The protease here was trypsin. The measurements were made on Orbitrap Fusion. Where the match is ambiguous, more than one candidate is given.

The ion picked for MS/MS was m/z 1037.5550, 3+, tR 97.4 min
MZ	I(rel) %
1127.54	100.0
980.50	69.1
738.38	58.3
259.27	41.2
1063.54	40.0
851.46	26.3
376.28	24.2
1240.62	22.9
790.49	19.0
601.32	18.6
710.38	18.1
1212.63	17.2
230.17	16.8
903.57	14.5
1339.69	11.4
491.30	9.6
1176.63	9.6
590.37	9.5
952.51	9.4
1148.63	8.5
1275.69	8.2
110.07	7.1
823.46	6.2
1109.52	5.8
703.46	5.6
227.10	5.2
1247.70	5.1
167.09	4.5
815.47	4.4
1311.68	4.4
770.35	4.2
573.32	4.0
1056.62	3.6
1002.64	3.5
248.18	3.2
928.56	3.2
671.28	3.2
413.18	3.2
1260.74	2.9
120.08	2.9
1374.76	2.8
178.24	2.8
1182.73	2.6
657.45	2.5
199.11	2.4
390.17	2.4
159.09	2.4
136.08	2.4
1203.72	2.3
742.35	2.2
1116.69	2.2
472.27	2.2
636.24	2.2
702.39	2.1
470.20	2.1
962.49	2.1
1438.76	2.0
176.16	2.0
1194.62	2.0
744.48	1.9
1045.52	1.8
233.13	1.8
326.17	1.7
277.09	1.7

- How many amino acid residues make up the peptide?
  The peptide is 24 residues long.

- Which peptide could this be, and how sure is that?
  [+229.1629]-AGNEHLEM[+15.9949]IVVPEWGSNVISLVDK[+229.1629] - 0.99

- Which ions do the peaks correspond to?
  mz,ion
110.07,immonium H
159.09,immonium W
199.11,internal PE-CO
227.10,internal PE
230.17,tag ion
277.09,internal EM[+15.9949]
326.17,internal VPE
376.28,y1
390.17,internal LEM[+15.9949]
413.18,internal PEW
470.20,internal PEWG
472.27,b3
491.30,y2
573.32,a4
590.37,y3
601.32,b4
671.28,internal PEWGSN
703.46,y4
710.38,a5
738.38,b5
790.49,y5
823.46,a6
851.46,b6
903.57,y6
952.51,a7
962.49,b7-H2O
980.50,b7
1002.64,y7
1063.54,b8-CH4SO
1109.52,b8-H2O
1116.69,y8
1127.54,b8
1176.63,b9-CH4SO
1203.72,y9
1212.63,a9
1240.62,b9
1260.74,y10
1275.69,b10-CH4SO
1339.69,b10
1374.76,b11-CH4SO
1438.76,b11